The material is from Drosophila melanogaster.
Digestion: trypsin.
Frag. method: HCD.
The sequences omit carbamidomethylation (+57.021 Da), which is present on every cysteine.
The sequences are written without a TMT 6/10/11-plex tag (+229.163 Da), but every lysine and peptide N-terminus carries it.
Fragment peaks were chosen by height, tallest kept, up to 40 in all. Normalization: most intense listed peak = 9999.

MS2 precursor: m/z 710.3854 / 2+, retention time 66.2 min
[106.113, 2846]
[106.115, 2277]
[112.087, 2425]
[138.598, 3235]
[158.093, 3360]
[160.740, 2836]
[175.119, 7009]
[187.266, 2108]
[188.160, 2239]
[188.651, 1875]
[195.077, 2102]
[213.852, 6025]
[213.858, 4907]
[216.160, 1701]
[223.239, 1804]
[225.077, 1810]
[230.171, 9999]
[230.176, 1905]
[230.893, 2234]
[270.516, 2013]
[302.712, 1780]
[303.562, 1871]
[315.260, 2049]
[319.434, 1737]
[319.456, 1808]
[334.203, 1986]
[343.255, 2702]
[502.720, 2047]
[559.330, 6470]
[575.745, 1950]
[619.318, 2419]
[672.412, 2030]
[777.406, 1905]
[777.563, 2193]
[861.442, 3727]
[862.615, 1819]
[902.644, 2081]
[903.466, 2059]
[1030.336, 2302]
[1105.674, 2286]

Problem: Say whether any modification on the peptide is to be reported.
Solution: None.

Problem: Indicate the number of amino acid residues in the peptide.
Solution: It contains 10 residues.

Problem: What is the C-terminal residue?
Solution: Arginine (R)

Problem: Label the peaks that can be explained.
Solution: 112.09 (R-17 immonium) | 158.09 (y_1-17) | 175.12 (y_1) | 230.17 (intact tag) | 315.26 (a_1) | 343.26 (b_1) | 559.33 (b_3) | 619.32 (y_5) | 672.41 (b_4) | 861.44 (y_7)

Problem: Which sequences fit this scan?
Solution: LTDLETQQSR
ID confidence: 98%

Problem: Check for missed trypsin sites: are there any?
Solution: No missed sites.

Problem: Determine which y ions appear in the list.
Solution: y1, y5 and y7.

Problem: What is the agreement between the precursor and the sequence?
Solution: The computed m/z is 710.3857; the error is therefore -0.4 ppm.